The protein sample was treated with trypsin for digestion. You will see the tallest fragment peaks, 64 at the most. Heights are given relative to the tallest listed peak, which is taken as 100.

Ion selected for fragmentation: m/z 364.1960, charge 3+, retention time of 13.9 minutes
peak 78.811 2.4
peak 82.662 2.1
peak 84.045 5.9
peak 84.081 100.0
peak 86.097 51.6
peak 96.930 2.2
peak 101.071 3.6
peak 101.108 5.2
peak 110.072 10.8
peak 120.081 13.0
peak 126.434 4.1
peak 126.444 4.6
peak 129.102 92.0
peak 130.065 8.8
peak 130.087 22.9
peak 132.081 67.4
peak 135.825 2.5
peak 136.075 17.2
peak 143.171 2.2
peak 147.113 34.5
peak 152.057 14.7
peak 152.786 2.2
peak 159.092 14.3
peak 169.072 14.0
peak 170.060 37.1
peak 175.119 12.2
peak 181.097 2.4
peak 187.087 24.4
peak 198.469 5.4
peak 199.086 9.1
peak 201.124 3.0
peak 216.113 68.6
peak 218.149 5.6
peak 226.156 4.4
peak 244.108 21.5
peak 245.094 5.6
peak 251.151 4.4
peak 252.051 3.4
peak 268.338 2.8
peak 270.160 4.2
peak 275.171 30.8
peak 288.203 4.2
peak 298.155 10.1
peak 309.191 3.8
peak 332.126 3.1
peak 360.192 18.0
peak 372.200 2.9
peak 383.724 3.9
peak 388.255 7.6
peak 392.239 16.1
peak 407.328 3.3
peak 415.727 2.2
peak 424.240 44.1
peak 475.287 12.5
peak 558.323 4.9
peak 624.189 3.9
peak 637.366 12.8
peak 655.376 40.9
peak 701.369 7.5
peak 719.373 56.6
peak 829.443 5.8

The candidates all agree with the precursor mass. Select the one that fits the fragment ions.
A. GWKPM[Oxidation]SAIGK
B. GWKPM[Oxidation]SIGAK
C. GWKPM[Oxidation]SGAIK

B, which is GWKPM[Oxidation]SIGAK.

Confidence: confident
Fragment annotation:
imm. K-NH3	84.081
imm. L/I	86.097
imm. K	101.108
y1-H2O	129.102
y1-NH3	130.087
y1	147.113
imm. W	159.092
y2-NH3	201.124
a2	216.113
y2	218.149
int(KP)	226.156
b2	244.108
int(PM[Oxidation])	245.094
y3	275.171
int(PM[Oxidation]S)	332.126
y7++	360.192
b3	372.200
y4	388.255
y8-CH4SO++	392.239
y8-NH3++	415.727
y8++	424.240
y5	475.287
y6-CH4SO	558.323
y7-CH4SO	655.376
y7-H2O	701.369
y7	719.373